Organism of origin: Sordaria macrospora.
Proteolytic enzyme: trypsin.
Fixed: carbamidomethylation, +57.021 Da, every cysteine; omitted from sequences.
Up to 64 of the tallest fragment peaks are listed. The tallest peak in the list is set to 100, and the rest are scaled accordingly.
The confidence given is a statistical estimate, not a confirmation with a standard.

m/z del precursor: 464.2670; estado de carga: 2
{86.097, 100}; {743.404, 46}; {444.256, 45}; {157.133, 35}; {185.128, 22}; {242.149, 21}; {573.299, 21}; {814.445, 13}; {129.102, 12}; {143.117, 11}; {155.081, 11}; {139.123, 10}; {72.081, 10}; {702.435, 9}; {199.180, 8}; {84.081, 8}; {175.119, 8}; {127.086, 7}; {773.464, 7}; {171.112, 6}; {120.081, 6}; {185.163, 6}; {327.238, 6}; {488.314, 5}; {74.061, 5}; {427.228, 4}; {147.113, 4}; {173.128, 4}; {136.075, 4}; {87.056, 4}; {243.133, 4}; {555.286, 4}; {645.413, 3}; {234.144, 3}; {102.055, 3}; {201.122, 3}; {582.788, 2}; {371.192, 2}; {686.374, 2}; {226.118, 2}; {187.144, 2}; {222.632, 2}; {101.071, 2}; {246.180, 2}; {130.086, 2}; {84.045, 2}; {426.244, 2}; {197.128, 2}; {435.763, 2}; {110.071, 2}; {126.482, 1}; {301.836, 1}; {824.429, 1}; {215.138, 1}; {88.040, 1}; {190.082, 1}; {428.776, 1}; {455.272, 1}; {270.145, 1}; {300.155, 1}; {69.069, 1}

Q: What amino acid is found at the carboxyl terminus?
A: R = arginine.

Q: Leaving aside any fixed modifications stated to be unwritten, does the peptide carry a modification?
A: No, none to report.

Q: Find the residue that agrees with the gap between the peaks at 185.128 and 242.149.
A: The observed gap, 57.021, agrees with the residue mass of glycine (G), 57.021.

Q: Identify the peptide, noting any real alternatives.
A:
#1 LAGLEPTAR: 0.99

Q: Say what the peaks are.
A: 74.061 (immonium T); 84.045 (immonium E-H2O); 86.097 (immonium L/I); 102.055 (immonium E); 143.117 (int. GL-CO); 157.133 (a2); 171.112 (int. GL); 175.119 (y1); 185.128 (b2); 215.138 (int. LE-CO); 222.632 (y4++); 242.149 (b3); 243.133 (int. LE); 270.145 (int. PTA); 300.155 (int. GLE); 371.192 (int. AGLE); 426.244 (y4-H2O); 427.228 (y4-NH3); 444.256 (y4); 555.286 (y5-H2O); 573.299 (y5); 743.404 (y7); 814.445 (y8)